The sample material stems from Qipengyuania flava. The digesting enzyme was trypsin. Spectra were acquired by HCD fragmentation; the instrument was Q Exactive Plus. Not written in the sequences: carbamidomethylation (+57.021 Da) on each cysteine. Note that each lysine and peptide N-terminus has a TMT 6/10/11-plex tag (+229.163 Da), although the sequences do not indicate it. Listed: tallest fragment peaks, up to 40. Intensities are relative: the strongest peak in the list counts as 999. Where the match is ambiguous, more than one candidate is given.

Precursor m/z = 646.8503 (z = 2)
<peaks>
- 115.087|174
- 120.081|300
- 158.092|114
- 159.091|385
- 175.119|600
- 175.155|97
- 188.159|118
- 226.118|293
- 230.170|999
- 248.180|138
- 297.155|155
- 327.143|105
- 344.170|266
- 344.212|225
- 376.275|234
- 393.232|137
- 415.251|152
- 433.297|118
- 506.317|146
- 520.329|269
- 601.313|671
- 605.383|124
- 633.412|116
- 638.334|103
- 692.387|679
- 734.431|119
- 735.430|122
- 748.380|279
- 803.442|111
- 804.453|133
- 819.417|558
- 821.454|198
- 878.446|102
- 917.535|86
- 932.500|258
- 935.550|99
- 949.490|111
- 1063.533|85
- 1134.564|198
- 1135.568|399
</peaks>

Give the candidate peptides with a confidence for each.
NAADFAIWR (almost certain)

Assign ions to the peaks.
120.081 [imm. F] | 158.092 [y1-NH3] | 159.091 [imm. W] | 175.119 [y1] | 230.170 [intact tag] | 344.170 [y2-NH3] | 344.212 [b1] | 415.251 [b2] | 601.313 [b4] | 638.334 [precursor-NH3(2+)] | 692.387 [y5] | 748.380 [b5] | 819.417 [b6] | 878.446 [y7] | 932.500 [b7] | 949.490 [y8]

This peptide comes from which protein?
Cysteine--tRNA ligase (cysS, A0A3T1CK57), residues 187 to 195.

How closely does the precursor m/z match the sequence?
m/z (calc) = 646.8511; error = -1.2 ppm.

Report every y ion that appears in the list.
y1, y5, y7 and y8.